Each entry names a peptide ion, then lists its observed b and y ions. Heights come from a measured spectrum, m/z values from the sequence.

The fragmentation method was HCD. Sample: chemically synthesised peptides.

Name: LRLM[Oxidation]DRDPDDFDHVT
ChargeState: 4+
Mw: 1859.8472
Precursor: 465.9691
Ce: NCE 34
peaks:
110.071, 0.46 imm(H)
120.066, 0.16 y1+
135.600, 0.01 b2++
192.142, 0.01 b3++
219.134, 0.02 y2+
236.114, 0.01 y4++
270.192, 0.11 b2+
306.160, 0.22 b7+++
309.648, 0.06 y5++
323.173, 0.01 b5++
356.193, 0.10 y3+
376.854, 0.01 b9+++
383.277, 0.06 b3+
401.224, 0.06 b6++
458.737, 1.00 b7++
471.220, 0.33 y4+
507.263, 0.17 b8++
530.312, 0.01 b4+
564.777, 0.42 b9++
581.270, 0.07 b14+++
618.288, 0.08 y5+
622.290, 0.45 b10++
645.339, 0.04 b5+
695.825, 0.01 b11++
733.315, 0.06 y6+
753.338, 0.07 b12++
848.342, 0.01 y7+

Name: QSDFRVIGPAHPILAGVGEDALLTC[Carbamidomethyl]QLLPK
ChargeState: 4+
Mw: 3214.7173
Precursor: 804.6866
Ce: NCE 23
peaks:
147.113, 0.11 y1+
216.098, 0.04 b2+
244.166, 1.00 y2+
357.250, 0.24 y3+
430.239, 0.04 y7++
470.334, 0.06 y4+
486.781, 0.06 y8++
586.993, 0.10 b17+++
604.812, 0.07 b11++
649.015, 0.07 b19+++
687.357, 0.25 b20+++
711.036, 0.09 b21+++
729.387, 0.06 y13++
739.408, 0.04 y21+++
748.731, 0.12 b22+++
758.423, 0.15 y6+
766.423, 0.07 b14++
786.425, 0.14 b23+++
820.108, 0.13 b24+++
830.452, 0.10 b16++
859.471, 0.53 y7+
861.484, 0.10 y25+++
879.986, 0.32 b17++
908.497, 0.14 b18++
953.832, 0.24 b27+++
972.555, 0.27 y8+
973.018, 0.09 b19++
991.527, 0.05 b28+++
1030.532, 0.29 b20++
1066.050, 0.60 b21++
1071.558, 0.06 b10+
1108.609, 0.06 y21++
1122.592, 0.30 b22++
1179.134, 0.19 b23++
1229.658, 0.07 b24++
1373.703, 0.06 b26++

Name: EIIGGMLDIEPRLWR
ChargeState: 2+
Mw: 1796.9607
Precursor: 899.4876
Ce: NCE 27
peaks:
175.119, 0.33 y1+
243.134, 0.17 b2+
356.218, 0.03 b3+
474.282, 0.03 y3+
485.285, 0.64 y7++
542.799, 0.04 y8++
601.301, 0.11 b6+
693.372, 0.10 y11++
714.385, 0.05 b7+
721.882, 0.12 y12++
727.436, 1.00 y5+
778.424, 0.18 y13++
829.412, 0.57 b8+
834.966, 0.38 y14++
856.479, 0.05 y6+
942.496, 0.12 b9+
969.563, 0.84 y7+
1071.539, 0.27 b10+

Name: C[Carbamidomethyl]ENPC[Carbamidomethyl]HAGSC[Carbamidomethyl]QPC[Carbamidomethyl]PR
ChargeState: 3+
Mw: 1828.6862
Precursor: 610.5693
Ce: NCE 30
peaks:
175.119, 0.09 y1+
265.131, 0.09 y4++
272.172, 0.08 y2+
290.081, 0.65 b2+
404.123, 0.32 b3+
432.202, 0.06 y3+
529.255, 0.77 y4+
585.251, 0.30 y10++
665.266, 0.21 y11++
713.792, 1.00 y12++
770.814, 0.67 y13++
817.344, 0.08 y6+
835.335, 0.39 y14++
961.398, 0.39 y8+
1032.435, 0.31 y9+
1169.494, 0.09 y10+

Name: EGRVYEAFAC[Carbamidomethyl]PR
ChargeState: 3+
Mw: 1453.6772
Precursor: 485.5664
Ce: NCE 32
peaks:
136.589, 0.01 y2++
175.119, 0.08 y1+
216.605, 0.02 y3++
252.123, 0.02 y4++
272.172, 0.22 y2+
303.156, 0.01 b5++
325.658, 0.05 y5++
343.172, 0.04 b3+
361.176, 0.01 y6++
367.677, 0.02 b6++
403.196, 0.02 b7++
432.202, 0.37 y3+
442.241, 0.03 b4+
503.239, 1.00 y4+
605.304, 0.13 b5+
634.814, 0.01 y10++
650.308, 0.49 y5+
663.325, 0.02 y11++
721.345, 0.21 y6+
734.347, 0.34 b6+
805.384, 0.32 b7+
850.388, 0.03 y7+
952.452, 0.04 b8+
1023.489, 0.01 b9+

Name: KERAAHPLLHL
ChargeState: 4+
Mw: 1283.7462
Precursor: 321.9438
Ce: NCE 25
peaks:
132.102, 0.20 y1+
231.798, 0.03 b6+++
269.161, 0.28 y2+
278.664, 0.01 b5++
296.694, 1.00 y5++
343.210, 0.02 y9+++
347.193, 0.44 b6++
365.224, 0.02 y6++
382.245, 0.20 y3+
385.224, 0.02 b10+++
386.224, 0.30 y10+++
395.720, 0.04 b7++
452.262, 0.15 b8++
485.283, 0.01 b4+
495.329, 0.24 y4+
508.804, 0.13 b9++
556.320, 0.03 b5+
592.382, 0.13 y5+
693.379, 0.04 b6+

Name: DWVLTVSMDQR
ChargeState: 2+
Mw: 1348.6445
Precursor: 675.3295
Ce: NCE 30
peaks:
175.119, 0.05 y1+
302.114, 1.00 b2+
303.178, 0.32 y2+
401.182, 0.45 b3+
418.204, 0.04 y3+
514.266, 0.06 b4+
549.245, 0.08 y4+
615.314, 0.05 b5+
636.277, 0.47 y5+
735.345, 0.32 y6+
836.393, 0.76 y7+
932.455, 0.01 b8+
949.477, 0.76 y8+
1048.546, 0.27 y9+

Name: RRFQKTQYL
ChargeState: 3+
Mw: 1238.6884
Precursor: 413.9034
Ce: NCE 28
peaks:
132.102, 0.28 y1+
157.108, 0.01 b2++
294.672, 0.04 b4++
295.165, 0.25 y2+
313.210, 0.01 b2+
358.719, 0.09 b5++
409.243, 0.08 b6++
460.278, 0.03 b3+
473.272, 1.00 b7++
542.301, 0.01 y8++
554.804, 0.52 b8++
588.336, 0.01 b4+

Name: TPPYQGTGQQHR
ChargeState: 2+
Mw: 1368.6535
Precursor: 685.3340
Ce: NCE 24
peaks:
175.119, 0.09 y1+
199.108, 0.27 b2+
296.160, 0.03 b3+
312.178, 0.05 y2+
440.236, 0.03 y3+
456.226, 0.02 y8++
459.224, 0.03 b4+
586.284, 1.00 y10++
587.282, 0.15 b5+
625.316, 0.06 y5+
634.810, 0.96 y11++
726.364, 0.05 y6+
783.386, 0.28 y7+
911.444, 0.14 y8+
1074.508, 0.06 y9+
1171.560, 0.65 y10+
1195.549, 0.07 b11+

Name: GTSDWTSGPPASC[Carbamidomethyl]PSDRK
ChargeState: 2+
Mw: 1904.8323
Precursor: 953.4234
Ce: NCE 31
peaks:
159.076, 0.12 b2+
303.214, 0.58 y2+
361.135, 0.17 b4+
547.215, 0.32 b5+
557.769, 0.37 y10++
602.326, 0.70 y5+
648.262, 0.15 b6+
680.320, 0.13 y13++
762.356, 0.23 y6+
773.359, 0.20 y14++
849.388, 0.33 y7+
1017.478, 0.52 y9+
1114.531, 1.00 y10+
1171.552, 0.83 y11+
1258.584, 0.70 y12+
1359.632, 0.58 y13+